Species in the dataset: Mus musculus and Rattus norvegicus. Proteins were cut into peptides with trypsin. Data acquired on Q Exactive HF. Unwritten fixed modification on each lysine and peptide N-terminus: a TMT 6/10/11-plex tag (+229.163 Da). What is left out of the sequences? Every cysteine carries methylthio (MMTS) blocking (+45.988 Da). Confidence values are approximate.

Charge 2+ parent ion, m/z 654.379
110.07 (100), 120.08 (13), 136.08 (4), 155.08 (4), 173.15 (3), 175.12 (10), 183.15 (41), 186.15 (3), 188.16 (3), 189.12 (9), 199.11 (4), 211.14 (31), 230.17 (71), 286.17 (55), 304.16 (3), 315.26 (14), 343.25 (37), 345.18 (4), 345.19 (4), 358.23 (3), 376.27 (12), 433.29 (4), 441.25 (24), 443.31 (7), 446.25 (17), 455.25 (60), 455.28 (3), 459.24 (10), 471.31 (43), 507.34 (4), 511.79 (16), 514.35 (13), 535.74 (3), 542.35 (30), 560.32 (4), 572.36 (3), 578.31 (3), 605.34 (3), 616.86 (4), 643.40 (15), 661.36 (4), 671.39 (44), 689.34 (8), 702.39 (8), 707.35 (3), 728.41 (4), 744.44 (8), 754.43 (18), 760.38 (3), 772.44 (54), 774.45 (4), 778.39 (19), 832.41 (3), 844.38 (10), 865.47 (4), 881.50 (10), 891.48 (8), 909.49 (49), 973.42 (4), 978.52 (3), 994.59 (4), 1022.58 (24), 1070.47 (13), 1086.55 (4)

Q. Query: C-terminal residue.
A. Glycine, symbol G.

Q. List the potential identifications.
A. LQAETHLPLG (confident, 99%)

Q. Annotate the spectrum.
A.
110.07	Imm-H
183.15	internal LP-28
189.12	y2
211.14	internal LP
230.17	intact tag
286.17	y3
315.26	a1
343.25	b1
443.31	a2
446.25	b6-18^2
455.25	b6^2
471.31	b2
511.79	b7^2
514.35	a3
542.35	b3
560.32	b8^2
616.86	b9^2
643.40	a4
671.39	b4
744.44	a5
754.43	b5-18
772.44	b5
881.50	a6
891.48	b6-18
909.49	b6
994.59	a7
1022.58	b7

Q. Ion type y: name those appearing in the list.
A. y2 and y3.

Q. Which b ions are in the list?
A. b1, b2, b3, b4, b5, b6, b7, b8 and b9.